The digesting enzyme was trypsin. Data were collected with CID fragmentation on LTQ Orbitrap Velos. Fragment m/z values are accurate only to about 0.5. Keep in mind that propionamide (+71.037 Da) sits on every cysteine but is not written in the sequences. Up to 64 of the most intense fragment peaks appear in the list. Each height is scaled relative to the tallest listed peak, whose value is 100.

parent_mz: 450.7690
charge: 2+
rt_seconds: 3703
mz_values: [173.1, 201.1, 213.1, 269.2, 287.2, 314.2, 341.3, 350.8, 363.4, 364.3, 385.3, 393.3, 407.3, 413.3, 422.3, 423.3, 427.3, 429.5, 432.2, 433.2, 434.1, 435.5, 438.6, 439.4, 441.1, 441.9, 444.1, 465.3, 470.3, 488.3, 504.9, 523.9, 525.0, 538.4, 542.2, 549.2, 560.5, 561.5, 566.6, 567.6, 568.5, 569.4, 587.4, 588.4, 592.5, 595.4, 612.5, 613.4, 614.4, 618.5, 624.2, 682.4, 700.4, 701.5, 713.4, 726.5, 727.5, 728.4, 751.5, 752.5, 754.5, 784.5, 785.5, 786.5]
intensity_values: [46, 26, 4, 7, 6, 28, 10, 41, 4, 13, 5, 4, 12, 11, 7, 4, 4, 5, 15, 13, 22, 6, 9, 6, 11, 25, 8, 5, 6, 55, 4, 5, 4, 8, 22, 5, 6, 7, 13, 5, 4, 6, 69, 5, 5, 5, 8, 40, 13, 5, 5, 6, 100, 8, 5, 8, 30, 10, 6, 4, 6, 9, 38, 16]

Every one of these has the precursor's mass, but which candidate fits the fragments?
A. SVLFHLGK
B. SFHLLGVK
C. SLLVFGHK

Choice C, SLLVFGHK. Matches (b and y ions) = 2 for A, 2 for B and 11 for C.

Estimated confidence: 0.99
Ion assignments: 341.3: y3; 488.3: y4; 587.4: y5; 700.4: y6; 350.8: y6 2+; 407.3: y7 2+; 201.1: b2; 314.2: b3; 413.3: b4; 754.5: b7; 470.3: y4-H2O; 569.4: y5-H2O; 682.4: y6-H2O; 173.1: a2; 385.3: a4; 726.5: a7; 441.9: p-H2O 2+; 588.4: y5 isotope; 701.5: y6 isotope